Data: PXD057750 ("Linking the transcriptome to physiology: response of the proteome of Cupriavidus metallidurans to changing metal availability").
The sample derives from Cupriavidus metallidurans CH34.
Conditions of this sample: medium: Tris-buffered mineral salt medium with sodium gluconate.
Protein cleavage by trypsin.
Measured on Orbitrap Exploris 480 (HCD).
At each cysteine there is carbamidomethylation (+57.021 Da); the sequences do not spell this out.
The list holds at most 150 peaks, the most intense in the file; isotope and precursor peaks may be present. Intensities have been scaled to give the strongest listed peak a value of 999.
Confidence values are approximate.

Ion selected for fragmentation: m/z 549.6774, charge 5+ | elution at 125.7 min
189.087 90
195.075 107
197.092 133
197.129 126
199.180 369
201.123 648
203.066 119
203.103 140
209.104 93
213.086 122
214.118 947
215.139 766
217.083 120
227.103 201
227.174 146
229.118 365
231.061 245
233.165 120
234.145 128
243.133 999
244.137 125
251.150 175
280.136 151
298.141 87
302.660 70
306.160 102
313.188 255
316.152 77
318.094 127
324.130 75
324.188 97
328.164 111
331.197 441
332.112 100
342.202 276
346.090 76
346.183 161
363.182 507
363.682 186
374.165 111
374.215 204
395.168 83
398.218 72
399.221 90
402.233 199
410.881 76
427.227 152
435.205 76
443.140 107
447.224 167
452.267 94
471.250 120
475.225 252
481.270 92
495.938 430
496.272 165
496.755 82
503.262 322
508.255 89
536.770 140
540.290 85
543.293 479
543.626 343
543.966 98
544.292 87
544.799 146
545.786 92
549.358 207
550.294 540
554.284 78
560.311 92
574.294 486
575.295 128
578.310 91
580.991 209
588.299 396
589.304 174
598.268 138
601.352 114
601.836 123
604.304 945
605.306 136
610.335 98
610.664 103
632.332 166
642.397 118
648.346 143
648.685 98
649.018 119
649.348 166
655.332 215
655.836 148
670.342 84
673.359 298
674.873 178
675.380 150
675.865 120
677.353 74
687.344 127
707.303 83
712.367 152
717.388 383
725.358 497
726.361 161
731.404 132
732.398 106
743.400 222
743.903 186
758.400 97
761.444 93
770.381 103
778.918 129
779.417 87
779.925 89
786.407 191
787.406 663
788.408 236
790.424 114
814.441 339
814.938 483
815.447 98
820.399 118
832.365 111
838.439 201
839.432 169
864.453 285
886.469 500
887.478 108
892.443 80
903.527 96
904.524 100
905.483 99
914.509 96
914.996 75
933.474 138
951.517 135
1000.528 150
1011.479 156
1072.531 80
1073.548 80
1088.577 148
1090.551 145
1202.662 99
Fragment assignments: 215.139: a2 | 234.145: y2 | 243.133: b2 | 244.137: b2+i | 298.141: EAP internal | 313.188: y3-H2O | 316.152: DSI internal | 318.094: DDS internal | 324.130: HGE internal | 324.188: b3-H2O | 331.197: y3 | 332.112: TDD internal | 342.202: b3 | 346.090: DDD internal | 363.182: y7^2 | 363.682: y7^2+i | 395.168: HGEA internal | 398.218: HFL internal | 402.233: y4 | 471.250: b4 | 495.938: y13^3 | 496.272: y13^3+i | 543.293: y15^3 | 543.626: y15^3+i | 543.966: y15^3+2i | 544.799: y10^2 | 554.284: b5-H2O | 580.991: y16^3 | 588.299: y6 | 589.304: y6+i | 648.346: y18^3 | 648.685: y18^3+i | 649.018: y18^3+2i | 649.348: y18^3+3i | 674.873: y12^2 | 675.380: y12^2+i | 725.358: y7 | 726.361: y7+i | 743.400: y13^2 | 743.903: y13^2+i | 778.918: y14^2 | 779.417: y14^2+i | 779.925: y14^2+2i | 814.441: y15^2 | 814.938: y15^2+i | 815.447: y15^2+2i | 838.439: y8 | 905.483: y17-H2O^2 | 914.509: y17^2 | 951.517: y9 | 1088.577: y10
Candidate: IEVETDDDSIAAHFLHLLHGEAPSK
Conf.: firm
Formula: C121H186N32O41; Monoisotopic mass: 2743.3453 Da; Precursor error: +1.9 ppm; Intensity explained: 40%; Bond coverage: 18 of 24; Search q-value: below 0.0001; From protein: Citrate synthase (prpC, Q1LN07); Position in protein: 156-180; Observed mass: 2743.351 Da